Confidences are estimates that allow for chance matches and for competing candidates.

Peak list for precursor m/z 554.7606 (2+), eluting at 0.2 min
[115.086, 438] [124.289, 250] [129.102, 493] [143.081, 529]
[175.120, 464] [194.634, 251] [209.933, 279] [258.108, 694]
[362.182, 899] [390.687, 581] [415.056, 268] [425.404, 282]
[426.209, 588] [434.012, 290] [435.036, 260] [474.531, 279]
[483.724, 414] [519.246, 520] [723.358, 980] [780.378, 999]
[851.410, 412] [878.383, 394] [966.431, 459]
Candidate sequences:
#1 AADAGPAHQDR, probability 99%
Mods: none | Elemental formula: C44H69N17O17 | Calculated monoisotopic mass: 1107.5057 Da | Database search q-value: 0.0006 | Order not fixed by the main ion series: P6-D10
Peak labels: a2 at 115.086 | b2 at 143.081 | y1 at 175.120 | b3 at 258.108 | y6^2 at 362.182 | y7^2 at 390.687 | y8^2 at 426.209 | y9^2 at 483.724 | y10^2 at 519.246 | y6 at 723.358 | y7 at 780.378 | y8 at 851.410 | y9 at 966.431

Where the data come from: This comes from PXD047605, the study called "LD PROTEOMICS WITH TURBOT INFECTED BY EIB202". The sample was sourced from Scophthalmus maximus. Sample conditions: material: liver lipid droplets; time: 48 hours post-injection; treatment: PBS injection (control). Enzyme: trypsin. Acquisition details: instrument Q Exactive HF, fragmentation HCD.